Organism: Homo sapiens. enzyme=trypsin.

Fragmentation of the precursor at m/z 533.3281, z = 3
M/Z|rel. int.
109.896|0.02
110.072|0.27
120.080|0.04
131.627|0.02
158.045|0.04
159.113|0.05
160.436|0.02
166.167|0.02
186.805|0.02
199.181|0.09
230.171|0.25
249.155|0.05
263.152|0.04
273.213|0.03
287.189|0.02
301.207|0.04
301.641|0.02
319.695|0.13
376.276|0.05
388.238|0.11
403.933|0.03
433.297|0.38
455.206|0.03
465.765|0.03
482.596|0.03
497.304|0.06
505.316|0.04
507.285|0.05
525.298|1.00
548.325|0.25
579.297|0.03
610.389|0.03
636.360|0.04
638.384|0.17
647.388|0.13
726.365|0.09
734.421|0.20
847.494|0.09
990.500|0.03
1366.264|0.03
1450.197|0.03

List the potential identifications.
[TMT6plex]-ASHILISVDGK[TMT6plex]
Estimated confidence: 99%

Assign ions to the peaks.
525.298: b3+; 433.297: y2+; 110.072: immonium H; 548.325: y3+; 230.171: tag ion; 734.421: y5+; 638.384: b4+; 319.695: b4++; 647.388: y4+; 388.238: b2+; 497.304: a3+; 376.276: y1+; 507.285: b3-H2O+; 301.207: b1+; 263.152: b3++; 273.213: a1+; 610.389: a4+

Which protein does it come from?
STE20-related kinase adapter protein alpha (STRADA, Q7RTN6), residues 198 to 208.

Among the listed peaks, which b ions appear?
b1, b2, b3 and b4.

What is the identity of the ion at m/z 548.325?
m/z: 548.325 | Ion: y3+ | Description: the last 3 residues (DGK), charge 1+

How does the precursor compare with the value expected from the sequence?
Using the theoretical m/z of 533.3274, one obtains an error of +1.2 ppm.